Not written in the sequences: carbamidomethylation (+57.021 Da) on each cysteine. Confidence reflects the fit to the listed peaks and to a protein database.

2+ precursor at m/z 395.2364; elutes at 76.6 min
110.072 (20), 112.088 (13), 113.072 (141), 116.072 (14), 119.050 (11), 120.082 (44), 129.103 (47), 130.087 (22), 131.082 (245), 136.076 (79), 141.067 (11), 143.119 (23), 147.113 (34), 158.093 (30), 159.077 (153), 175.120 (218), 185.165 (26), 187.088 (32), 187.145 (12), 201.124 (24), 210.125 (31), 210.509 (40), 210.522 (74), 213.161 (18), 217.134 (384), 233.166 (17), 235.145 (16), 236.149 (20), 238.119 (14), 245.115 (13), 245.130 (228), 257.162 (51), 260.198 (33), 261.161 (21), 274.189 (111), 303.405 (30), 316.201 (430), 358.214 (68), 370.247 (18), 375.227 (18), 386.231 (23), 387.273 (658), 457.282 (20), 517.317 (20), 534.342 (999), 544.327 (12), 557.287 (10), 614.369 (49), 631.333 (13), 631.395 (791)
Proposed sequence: GTPFIVR
Confidence: 0.95
Chemical formula: C37H60N10O9 | Theoretical neutral mass: 788.4545 Da | Mass error: +4.8 ppm | Share of listed intensity explained: 86% | Backbone bonds with an ion: 5 of 6 | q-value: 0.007 | Protein: GM08665p (l(2)k14505, Q8T3M6) | Position in protein: 67-73 | Taxon: Drosophila melanogaster | Stretches of unproven order: G1-T2
Peaks accounted for:
110.072 20 none
112.088 13 immonium R-NH3
113.072 141 none
116.072 14 none
119.050 11 none
120.082 44 immonium F
129.103 47 none
130.087 22 none
131.082 245 a2
136.076 79 none
141.067 11 b2-H2O
143.119 23 none
147.113 34 none
158.093 30 y1-NH3
159.077 153 b2
175.120 218 y1
185.165 26 int IV-CO
187.088 32 none
187.145 12 none
201.124 24 none
210.125 31 none
210.509 40 none
210.522 74 none
213.161 18 int IV
217.134 384 int PF-CO
233.166 17 int FI-CO
235.145 16 none
236.149 20 none
238.119 14 b3-H2O
245.115 13 none
245.130 228 int PF
257.162 51 y2-NH3
260.198 33 none
261.161 21 int FI
274.189 111 y2
303.405 30 none
316.201 430 y5++
358.214 68 y6-NH3++
370.247 18 y3-NH3
375.227 18 none
386.231 23 p-H2O++
387.273 658 y3
457.282 20 int PFIV
517.317 20 y4-NH3
534.342 999 y4
544.327 12 none
557.287 10 none
614.369 49 y5-NH3
631.333 13 none
631.395 791 y5

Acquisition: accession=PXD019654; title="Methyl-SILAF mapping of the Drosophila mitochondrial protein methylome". Sample source (organism): Drosophila melanogaster. The protease here was trypsin. Acquired with HCD fragmentation.